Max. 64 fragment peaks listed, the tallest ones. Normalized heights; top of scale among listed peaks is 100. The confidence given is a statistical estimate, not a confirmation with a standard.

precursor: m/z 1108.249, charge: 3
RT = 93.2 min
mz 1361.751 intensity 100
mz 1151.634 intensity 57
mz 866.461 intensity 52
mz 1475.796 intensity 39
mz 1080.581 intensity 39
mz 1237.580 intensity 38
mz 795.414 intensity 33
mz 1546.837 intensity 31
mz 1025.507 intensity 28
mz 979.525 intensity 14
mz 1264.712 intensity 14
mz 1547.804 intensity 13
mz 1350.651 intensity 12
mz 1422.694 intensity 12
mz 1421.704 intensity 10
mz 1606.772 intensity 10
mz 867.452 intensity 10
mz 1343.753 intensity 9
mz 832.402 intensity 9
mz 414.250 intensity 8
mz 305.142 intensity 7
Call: ALYEPVHGSAPDIAGQGLANPIATIASFGMALR(+14.02)
ID confidence: favoured
Alternative assignments: none
Fragment assignments:
y7: 795.414
b17^2: 832.402
y8: 866.461
b8: 867.452
y9: 979.525
b10: 1025.507
y10: 1080.581
y11: 1151.634
b12: 1237.580
y12: 1264.712
y13-H2O: 1343.753
b13: 1350.651
y13: 1361.751
b14: 1421.704
y14: 1475.796
y15: 1546.837
b16: 1606.772

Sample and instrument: The sample material stems from Hyphomicrobium sp. MC8b. Experimental condition: strain: MC8b; material: cells; medium: mineral minimal medium; time: exponential phase; genome: PRJEB40967. Digestion of the proteins employed trypsin. The instrument used was Q Exactive HF.